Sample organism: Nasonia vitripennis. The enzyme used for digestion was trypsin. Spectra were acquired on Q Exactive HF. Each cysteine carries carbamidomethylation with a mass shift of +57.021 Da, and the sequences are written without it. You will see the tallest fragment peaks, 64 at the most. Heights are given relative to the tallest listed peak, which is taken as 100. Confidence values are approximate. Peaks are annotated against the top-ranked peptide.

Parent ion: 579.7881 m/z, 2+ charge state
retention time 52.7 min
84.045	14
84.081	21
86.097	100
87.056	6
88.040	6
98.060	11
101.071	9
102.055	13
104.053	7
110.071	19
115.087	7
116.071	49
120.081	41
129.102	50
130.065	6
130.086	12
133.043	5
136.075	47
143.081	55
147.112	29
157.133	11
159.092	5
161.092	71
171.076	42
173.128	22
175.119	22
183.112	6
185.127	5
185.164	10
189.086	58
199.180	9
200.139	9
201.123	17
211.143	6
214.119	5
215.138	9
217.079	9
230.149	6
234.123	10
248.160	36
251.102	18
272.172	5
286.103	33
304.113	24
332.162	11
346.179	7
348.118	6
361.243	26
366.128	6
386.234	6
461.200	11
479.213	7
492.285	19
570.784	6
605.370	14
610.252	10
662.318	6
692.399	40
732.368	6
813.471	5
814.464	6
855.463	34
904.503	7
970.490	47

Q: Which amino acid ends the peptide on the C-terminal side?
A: K = lysine.

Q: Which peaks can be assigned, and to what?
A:
  147.112 y(1) +K
  248.160 y(2) +T
  361.243 y(3) +I
  492.285 y(4) +M
  605.370 y(5) +L
  692.399 y(6) +S
  855.463 y(7) +Y
  970.490 y(8) +D
  189.086 b(2) +ST
  304.113 b(3) +D
  129.102 y(1)-18
  130.086 y(1)-17
  230.149 y(2)-18
  171.076 b(2)-18
  286.103 b(3)-18
  161.092 a(2)
  570.784 precursor-18^2
  173.128 internal SL-28
  183.112 internal SL-18
  201.123 internal SL
  215.138 internal IT
  217.079 internal TD
  251.102 internal YS
  332.162 internal SLM
  346.179 internal MIT
  348.118 internal DYS-18
  366.128 internal DYS
  479.213 internal DYSL
  84.081 K-17 immonium
  86.097 L/I immonium
  88.040 D immonium
  104.053 M immonium
  136.075 Y immonium

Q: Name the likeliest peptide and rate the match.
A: STDYSLMITK, probability 0.99